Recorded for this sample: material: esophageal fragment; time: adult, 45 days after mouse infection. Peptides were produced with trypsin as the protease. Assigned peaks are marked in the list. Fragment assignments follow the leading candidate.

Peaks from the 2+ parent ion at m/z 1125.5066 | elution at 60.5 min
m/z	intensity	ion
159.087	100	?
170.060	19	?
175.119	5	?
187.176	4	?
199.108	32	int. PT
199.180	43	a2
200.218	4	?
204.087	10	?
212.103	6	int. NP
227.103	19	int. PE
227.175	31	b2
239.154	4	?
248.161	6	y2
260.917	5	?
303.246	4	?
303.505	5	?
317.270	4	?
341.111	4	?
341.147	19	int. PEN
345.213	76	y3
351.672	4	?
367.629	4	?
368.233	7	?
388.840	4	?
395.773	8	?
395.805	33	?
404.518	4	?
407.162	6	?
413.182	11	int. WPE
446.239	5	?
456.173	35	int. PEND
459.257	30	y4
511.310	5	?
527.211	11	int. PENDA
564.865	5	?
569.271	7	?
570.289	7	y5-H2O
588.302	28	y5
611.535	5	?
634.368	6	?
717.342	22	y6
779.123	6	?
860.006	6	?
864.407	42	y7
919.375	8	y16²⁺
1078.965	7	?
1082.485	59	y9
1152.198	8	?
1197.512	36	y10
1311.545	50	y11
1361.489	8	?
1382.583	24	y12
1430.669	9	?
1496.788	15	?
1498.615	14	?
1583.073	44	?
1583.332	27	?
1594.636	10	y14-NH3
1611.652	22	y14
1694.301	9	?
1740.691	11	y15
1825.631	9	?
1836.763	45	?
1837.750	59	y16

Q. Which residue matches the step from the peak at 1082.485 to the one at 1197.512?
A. A difference of 115.027 is observed; it matches aspartate (D), residue mass 115.027.

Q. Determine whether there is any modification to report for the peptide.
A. No.

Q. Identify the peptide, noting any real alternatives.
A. IIWPENDANDSMFEENPTK
Confidence in the match: 99%

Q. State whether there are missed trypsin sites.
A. Missed cleavages: none.

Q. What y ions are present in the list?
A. y2, y3, y4, y5, y6, y7, y9, y10, y11, y12, y14, y15 and y16.

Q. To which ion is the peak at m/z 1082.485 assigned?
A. The m/z 1082.485 peak is y9, meaning the last 9 residues (SMFEENPTK), charge 1+.